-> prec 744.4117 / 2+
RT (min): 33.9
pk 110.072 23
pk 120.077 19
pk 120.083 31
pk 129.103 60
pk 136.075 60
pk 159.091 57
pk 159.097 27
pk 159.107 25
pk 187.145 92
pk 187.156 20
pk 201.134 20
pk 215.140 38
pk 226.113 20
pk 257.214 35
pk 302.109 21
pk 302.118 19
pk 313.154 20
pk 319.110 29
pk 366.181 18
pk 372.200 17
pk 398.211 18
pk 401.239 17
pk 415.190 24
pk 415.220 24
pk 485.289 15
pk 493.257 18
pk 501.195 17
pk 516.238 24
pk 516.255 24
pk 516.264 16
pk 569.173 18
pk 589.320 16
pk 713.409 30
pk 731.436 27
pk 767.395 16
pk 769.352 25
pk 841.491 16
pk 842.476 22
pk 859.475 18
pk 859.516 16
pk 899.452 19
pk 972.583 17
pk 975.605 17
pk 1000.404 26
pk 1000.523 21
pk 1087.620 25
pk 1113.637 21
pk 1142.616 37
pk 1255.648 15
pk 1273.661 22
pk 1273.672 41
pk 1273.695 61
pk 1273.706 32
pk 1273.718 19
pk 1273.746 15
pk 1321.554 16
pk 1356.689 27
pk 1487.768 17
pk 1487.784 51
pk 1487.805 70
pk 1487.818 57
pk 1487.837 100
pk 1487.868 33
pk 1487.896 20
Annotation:
mz,ion
159.091,W immonium
187.145,a2
215.140,b2
516.238,b4
713.409,y6-H2O
731.436,y6
841.491,y7-H2O
842.476,y7-NH3
859.475,y7
972.583,y8
1000.523,b8
1087.620,y9
1113.637,b9
1255.648,y10-H2O
1273.672,y10
1356.689,b11
1487.818,precursor
Peptide call: TLWDIQKDLKDL, very high, 99%
PTMs: none
Monoisotopic mass: 1486.8031 Da
Precursor mass error: +3.8 ppm
Intensity explained: 30%
Species: Homo sapiens
Observed mass: 1486.809 Da
Order not fixed by the main ion series: T1-L2, K7-D8, K10-D11

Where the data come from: This one is from Homo sapiens. The sample: run type: fraction series; strain: IHW09090; material: HLA-homozygous B lymphoblastoid cells; medium: RPMI with 15% fetal bovine serum and sodium pyruvate; extract: HLA-DQ-bound peptides (SPVL3 antibody affinity eluate); fraction: RP-HPLC fraction 25. A protease was not used on the sample before the peptides were measured. MS instrument: TripleTOF 5600.